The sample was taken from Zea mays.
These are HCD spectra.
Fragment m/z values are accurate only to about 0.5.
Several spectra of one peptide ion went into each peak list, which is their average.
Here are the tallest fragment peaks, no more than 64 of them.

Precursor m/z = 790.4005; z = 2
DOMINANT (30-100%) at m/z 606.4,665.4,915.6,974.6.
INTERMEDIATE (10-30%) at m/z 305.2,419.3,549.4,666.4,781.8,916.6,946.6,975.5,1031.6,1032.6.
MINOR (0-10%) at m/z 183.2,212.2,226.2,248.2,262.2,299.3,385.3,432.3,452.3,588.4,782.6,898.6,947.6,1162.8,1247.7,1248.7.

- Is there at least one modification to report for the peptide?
  No, there is none to report.

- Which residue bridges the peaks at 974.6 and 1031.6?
  The gap comes to 57.0. The residue that fits is glycine (G), residue mass 57.0.

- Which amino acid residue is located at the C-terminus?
  Lysine, symbol K.

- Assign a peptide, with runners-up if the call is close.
  RFDMDPLVGPFGTK (near certain, 99%)

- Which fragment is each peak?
  y2 at 248.2, y3 at 305.2, b3 at 419.3, y4 at 452.3, y5 at 549.4, y6-H2O at 588.4, y6 at 606.4, b5 at 665.4, b5 iso1 at 666.4, precursor-H2O++ at 781.8, y9-NH3 at 898.6, y9 at 915.6, y9 iso1 at 916.6, a8 at 946.6, b8 at 974.6, b8 iso1 at 975.5, b9 at 1031.6, b9 iso1 at 1032.6, a11 at 1247.7

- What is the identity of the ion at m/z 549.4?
  For m/z 549.4, the assignment is y5: the last 5 residues (PFGTK), charge 1+.

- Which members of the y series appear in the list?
  y2, y3, y4, y5, y6 and y9.

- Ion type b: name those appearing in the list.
  b3, b5, b8 and b9.